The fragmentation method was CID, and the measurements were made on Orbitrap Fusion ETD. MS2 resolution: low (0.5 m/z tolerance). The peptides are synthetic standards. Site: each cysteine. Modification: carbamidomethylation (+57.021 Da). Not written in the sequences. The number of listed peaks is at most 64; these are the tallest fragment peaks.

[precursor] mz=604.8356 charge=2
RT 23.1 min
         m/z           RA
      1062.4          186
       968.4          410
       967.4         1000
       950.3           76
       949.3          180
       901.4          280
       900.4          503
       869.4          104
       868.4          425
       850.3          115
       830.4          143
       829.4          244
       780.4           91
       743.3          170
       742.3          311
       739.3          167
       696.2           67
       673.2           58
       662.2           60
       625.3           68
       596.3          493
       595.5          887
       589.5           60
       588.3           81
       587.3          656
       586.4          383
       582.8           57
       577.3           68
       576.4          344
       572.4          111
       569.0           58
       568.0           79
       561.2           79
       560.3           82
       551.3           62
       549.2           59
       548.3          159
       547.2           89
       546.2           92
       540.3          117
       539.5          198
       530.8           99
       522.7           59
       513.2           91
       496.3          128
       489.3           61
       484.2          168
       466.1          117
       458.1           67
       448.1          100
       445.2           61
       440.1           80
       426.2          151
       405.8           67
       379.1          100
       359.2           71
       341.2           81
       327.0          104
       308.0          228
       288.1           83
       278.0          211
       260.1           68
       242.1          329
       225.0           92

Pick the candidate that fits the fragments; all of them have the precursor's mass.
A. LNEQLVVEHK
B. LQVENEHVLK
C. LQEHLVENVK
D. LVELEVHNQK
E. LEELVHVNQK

Answer: B
Number of matched b and y ions: 2 for A, 15 for B, 7 for C, 3 for D and 4 for E.

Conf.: high, 99%
Marked peaks: 225.0 b2-NH3+ | 242.1 b2+ | 260.1 y2+ | 341.2 b3+ | 359.2 y3+ | 484.2 y8++ | 496.3 y4+ | 548.3 y9++ | 595.5 p-H2O++ | 625.3 y5+ | 696.2 b6-NH3+ | 739.3 y6+ | 850.3 b7+ | 868.4 y7+ | 869.4 y7+ isotope | 949.3 b8+ | 950.3 b8+ isotope | 967.4 y8+ | 968.4 y8+ isotope | 1062.4 b9+